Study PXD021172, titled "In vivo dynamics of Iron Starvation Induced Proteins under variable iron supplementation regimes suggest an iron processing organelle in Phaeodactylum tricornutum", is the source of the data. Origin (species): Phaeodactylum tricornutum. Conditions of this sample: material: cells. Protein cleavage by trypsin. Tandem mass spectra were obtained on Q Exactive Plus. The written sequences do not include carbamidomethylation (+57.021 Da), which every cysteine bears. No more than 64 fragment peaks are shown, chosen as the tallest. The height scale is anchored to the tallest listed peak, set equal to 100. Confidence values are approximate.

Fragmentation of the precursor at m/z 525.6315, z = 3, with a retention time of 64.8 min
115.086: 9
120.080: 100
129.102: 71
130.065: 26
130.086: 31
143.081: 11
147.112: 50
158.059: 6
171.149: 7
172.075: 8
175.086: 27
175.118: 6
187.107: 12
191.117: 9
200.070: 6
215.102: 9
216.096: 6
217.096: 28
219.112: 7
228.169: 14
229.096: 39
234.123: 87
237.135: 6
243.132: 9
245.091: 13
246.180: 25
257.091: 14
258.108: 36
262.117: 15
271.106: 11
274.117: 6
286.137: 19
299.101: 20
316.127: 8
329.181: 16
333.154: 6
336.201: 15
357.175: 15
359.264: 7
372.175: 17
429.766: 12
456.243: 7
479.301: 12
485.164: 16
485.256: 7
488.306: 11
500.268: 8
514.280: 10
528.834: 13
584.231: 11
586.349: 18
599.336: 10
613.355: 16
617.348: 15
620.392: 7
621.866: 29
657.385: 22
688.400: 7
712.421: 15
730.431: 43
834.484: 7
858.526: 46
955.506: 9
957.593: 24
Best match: NFAADVVKLEEIVK (confident)
PTMs: none; Molecular formula: C72H119N17O22; Monoisotopic mass: 1573.8716 Da; Precursor error: +0.7 ppm; Matched intensity: 73%; Bonds covered: 12 of 13; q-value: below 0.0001; Source protein: Transaldolase (PTTT1_LOCUS7228, A0A8J9X1Q8); Neutral mass: 1573.873 Da; Order not shown by the fragments: N1-F2
What each peak is:
115.086,internal-AA-CO
120.080,imm F
129.102,y_1-H2O
130.086,y_1-NH3
143.081,internal-AA
147.112,y_1
187.107,internal-DV-CO
191.117,internal-FA-CO
215.102,internal-DV
219.112,internal-FA
228.169,y_2-H2O
234.123,a_2
243.132,internal-LE
245.091,b_2-NH3
246.180,y_2
258.108,internal-AAD
262.117,b_2
286.137,internal-ADV
316.127,b_3-NH3
333.154,b_3
357.175,internal-AADV
359.264,y_3
372.175,internal-LEE
429.766,y_7++
479.301,y_8++
485.256,internal-LEEI
488.306,y_4
500.268,internal-KLEE
528.834,y_9++
586.349,y_10++
599.336,y_5-H2O
613.355,y_11-NH3++
617.348,y_5
621.866,y_11++
657.385,y_12++
712.421,y_6-H2O
730.431,y_6
858.526,y_7
957.593,y_8